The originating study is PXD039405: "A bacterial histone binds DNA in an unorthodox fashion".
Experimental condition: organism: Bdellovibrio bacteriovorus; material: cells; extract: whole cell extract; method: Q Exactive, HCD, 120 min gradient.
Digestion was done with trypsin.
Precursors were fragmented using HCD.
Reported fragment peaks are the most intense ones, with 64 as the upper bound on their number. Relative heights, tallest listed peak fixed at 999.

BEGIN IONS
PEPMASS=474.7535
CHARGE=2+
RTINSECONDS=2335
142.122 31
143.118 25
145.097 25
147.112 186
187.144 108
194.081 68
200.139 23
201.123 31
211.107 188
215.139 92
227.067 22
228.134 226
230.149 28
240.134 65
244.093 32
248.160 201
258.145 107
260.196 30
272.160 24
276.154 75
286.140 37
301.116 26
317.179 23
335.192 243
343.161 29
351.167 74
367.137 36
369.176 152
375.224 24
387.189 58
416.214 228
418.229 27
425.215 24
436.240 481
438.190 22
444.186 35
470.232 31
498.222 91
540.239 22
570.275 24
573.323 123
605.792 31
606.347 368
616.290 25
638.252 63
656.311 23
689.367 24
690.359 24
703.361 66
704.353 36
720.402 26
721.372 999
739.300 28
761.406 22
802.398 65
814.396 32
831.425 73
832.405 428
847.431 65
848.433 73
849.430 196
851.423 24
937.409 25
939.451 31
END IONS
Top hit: VQDGITSTK
P(correct): 0.99
Elemental formula: C39H69N11O16
Precursor mass error: +0.1 ppm
Matched intensity: 73%
Cleavages seen: 7 of 8
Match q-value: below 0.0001
Protein: Outer membrane protein beta-barrel domain-containing protein (Bd2526, Q6MK84)
Measured neutral mass: 947.492 Da
Stretches of unproven order: G4-I5
Interpreted peaks: 147.112 y(1); 248.160 y(2); 335.192 y(3); 436.240 y(4); 606.347 y(6); 721.372 y(7); 849.430 y(8); 425.215 y(8) 2+; 228.134 b(2); 343.161 b(3); 802.398 b(8); 230.149 y(2)-H2O; 317.179 y(3)-H2O; 418.229 y(4)-H2O; 703.361 y(7)-H2O; 831.425 y(8)-H2O; 832.405 y(8)-NH3; 416.214 y(8)-H2O 2+; 211.107 b(2)-NH3; 200.139 a(2); 187.144 internal-IT-CO; 215.139 internal-IT; 244.093 internal-QD; 272.160 internal-GIT; 286.140 internal-DGI; 301.116 internal-QDG; 387.189 internal-DGIT